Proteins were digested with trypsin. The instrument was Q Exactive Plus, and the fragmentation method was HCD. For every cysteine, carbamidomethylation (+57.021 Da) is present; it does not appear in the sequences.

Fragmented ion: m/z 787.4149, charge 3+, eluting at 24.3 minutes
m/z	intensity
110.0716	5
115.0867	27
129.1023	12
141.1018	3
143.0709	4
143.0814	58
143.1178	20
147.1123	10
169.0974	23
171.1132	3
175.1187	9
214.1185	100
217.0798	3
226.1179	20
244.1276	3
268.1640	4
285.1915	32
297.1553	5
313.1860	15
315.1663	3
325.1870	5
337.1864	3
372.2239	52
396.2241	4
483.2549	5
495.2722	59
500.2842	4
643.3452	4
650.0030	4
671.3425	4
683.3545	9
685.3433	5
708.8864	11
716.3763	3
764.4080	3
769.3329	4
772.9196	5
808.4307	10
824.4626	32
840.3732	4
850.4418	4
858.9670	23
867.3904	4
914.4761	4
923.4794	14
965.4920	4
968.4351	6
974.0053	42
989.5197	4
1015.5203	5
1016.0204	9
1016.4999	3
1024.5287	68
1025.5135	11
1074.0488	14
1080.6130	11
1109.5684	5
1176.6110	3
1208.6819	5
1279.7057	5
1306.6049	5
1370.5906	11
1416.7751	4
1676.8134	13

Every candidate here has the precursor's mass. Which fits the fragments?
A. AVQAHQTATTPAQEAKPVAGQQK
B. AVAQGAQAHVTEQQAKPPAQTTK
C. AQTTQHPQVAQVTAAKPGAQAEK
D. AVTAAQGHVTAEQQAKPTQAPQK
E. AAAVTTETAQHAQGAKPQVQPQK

E, peptide AAAVTTETAQHAQGAKPQVQPQK.

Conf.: 99%
Ion assignments:
immonium H	110.07
a2	115.09
y1-H2O	129.10
b2	143.08
AV-CO internal	143.12
y1	147.11
AV internal	171.11
b3	214.12
PQ internal	226.12
a4	285.19
b4	313.19
PQV internal	325.19
y3	372.22
b5-H2O	396.22
y4-NH3	483.25
y4	500.28
y13^2	708.89
y20^3	716.38
y14-NH3^2	764.41
y14^2	772.92
y15^2	808.43
y7	824.46
y16-NH3^2	850.44
y16^2	858.97
y17-H2O^2	914.48
y17^2	923.48
y18-NH3^2	965.49
y18^2	974.01
y19-H2O^2	1015.52
y19-NH3^2	1016.02
y19^2	1024.53
y20^2	1074.05
y10	1080.61
y21^2	1109.57
y11	1208.68
y12	1279.71
y13	1416.78